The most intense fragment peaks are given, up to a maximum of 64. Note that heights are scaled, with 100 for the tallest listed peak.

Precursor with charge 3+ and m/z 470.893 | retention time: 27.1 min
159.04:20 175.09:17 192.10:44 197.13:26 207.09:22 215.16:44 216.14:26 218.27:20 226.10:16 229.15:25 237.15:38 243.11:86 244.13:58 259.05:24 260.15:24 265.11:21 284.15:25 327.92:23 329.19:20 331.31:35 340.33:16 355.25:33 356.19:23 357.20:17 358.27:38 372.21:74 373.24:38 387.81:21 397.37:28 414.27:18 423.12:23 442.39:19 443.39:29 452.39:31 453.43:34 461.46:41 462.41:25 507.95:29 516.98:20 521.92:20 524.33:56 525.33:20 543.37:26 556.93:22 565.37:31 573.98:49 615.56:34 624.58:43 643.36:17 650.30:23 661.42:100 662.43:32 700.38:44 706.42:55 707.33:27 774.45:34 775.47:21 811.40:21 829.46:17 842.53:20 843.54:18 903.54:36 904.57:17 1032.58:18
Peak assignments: {"175.09": "y1", "237.15": "a2", "265.11": "b2", "331.31": "y5 2+", "387.81": "y6 2+", "443.39": "y7-H2O 2+", "452.39": "y7 2+", "507.95": "y8-H2O 2+", "516.98": "y8 2+", "524.33": "y4", "525.33": "y4 isotope", "573.98": "y9 2+", "624.58": "y10 2+", "643.36": "y5-H2O", "661.42": "y5", "662.43": "y5 isotope", "774.45": "y6", "775.47": "y6 isotope", "903.54": "y7", "904.57": "y7 isotope", "1032.58": "y8"}
Match: YTNEEIHTFTR
Est. probability: 0.99
Modified residues: none | Elemental formula: C62H91N17O21 | Theoretical neutral mass: 1409.6575 Da | Intensity explained: 35% | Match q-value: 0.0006 | Order taken from the database: T8-T10

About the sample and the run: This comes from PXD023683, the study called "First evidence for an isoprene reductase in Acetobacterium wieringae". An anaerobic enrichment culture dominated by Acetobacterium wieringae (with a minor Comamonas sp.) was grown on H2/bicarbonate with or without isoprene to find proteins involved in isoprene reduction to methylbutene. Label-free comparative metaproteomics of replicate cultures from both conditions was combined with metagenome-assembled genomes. Conditions of this sample: organism: enrichment culture (Acetobacterium wieringae and Comamonas sp.); material: cells; medium: H2/bicarbonate minimal medium; treatment: no isoprene; time: 10 days. Enzyme: trypsin. Acquisition details: instrument Orbitrap Fusion Lumos, fragmentation HCD. Low-resolution MS/MS; allow 0.5 m/z on fragment masses.